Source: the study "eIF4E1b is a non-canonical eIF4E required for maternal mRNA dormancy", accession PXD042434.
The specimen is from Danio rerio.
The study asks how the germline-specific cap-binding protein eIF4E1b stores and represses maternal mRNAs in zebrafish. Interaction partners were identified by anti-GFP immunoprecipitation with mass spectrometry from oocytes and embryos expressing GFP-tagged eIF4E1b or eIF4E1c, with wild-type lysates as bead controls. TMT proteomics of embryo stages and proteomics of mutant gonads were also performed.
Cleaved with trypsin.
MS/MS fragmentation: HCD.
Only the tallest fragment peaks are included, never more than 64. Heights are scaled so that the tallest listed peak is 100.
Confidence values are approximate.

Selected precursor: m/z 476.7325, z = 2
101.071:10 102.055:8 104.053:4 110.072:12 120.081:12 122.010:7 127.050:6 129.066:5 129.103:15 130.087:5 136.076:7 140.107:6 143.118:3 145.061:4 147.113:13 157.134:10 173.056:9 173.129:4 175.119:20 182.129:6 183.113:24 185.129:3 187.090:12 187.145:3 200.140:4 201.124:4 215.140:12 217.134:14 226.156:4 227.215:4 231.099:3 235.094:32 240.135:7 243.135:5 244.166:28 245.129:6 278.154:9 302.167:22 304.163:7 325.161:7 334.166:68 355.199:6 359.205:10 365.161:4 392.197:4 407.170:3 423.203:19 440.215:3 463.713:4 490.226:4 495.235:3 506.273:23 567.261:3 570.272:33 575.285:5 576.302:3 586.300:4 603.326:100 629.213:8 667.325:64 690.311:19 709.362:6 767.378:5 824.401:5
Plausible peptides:
  GDLPFTM(ox)R (confidence 0.99)
PTMs: oxidation on M7 | Molecular formula: C41H65N11O13S | Matched intensity: 50% | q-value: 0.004 | Source protein: Myosin-9 isoform X1 (myh9b, A0AC58J082) | Order taken from the database: G1-D2, T6-M7
Marked peaks: immonium M (104.05); immonium F (120.08); a2 (145.06); b2 (173.06); y1 (175.12); y5-CH4SO++ (302.17); y5-H2O++ (325.16); y5++ (334.17); y3-CH4SO (359.21); y3 (423.20); y4-CH4SO (506.27); y4 (570.27); y5-CH4SO (603.33); y5 (667.33)